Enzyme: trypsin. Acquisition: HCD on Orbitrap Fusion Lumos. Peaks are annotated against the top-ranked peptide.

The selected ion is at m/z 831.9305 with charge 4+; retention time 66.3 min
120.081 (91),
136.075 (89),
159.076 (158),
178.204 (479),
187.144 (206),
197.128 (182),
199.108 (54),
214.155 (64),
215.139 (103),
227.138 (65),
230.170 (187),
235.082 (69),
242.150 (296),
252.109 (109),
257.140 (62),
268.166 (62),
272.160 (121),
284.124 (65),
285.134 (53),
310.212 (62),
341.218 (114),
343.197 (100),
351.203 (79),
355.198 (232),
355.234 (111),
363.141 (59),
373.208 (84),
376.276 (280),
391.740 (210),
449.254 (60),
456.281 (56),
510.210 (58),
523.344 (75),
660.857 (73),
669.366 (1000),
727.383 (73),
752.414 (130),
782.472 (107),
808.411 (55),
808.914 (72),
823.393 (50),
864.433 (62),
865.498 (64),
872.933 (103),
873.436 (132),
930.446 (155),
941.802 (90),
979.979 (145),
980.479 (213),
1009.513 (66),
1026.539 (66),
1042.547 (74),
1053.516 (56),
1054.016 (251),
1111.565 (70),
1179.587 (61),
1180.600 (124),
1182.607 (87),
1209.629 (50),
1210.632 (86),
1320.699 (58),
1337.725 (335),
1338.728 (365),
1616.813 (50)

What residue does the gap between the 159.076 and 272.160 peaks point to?
Gap of 113.084 observed, consistent with residue mass 113.084 for leucine or isoleucine (L/I).

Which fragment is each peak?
[(120.081, "immonium F"), (136.075, "immonium Y"), (159.076, "b2"), (187.144, "LT-CO internal"), (197.128, "LT-H2O internal"), (199.108, "PT internal"), (214.155, "IQ-CO internal"), (215.139, "LT internal"), (230.170, "whole tag"), (242.150, "IQ internal"), (252.109, "NH internal"), (257.140, "HF-CO internal"), (272.160, "b3"), (285.134, "HF internal"), (343.197, "TIQ internal"), (355.198, "b4-H2O"), (355.234, "IQL internal"), (373.208, "b4"), (376.276, "y1"), (391.740, "y4 2+"), (449.254, "y5 2+"), (456.281, "LTIQ internal"), (660.857, "y9-NH3 2+"), (669.366, "y9 2+"), (782.472, "y4"), (808.411, "y11 2+"), (808.914, "y11 2+ isotope"), (872.933, "y12 2+"), (873.436, "y12 2+ isotope"), (930.446, "y13 2+"), (979.979, "y14 2+"), (980.479, "y14 2+ isotope"), (1009.513, "y6-NH3"), (1026.539, "y6"), (1053.516, "y15 2+"), (1320.699, "y9-NH3"), (1337.725, "y9"), (1338.728, "y9 isotope")]

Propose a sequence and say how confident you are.
SALTIQLIQNHFVDEYDPTIEDSYRK[TMT6plex]
Reliability: 99%

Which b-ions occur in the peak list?
b2, b3 and b4.

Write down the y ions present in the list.
y1, y4, y5, y6, y9, y11, y12, y13, y14 and y15.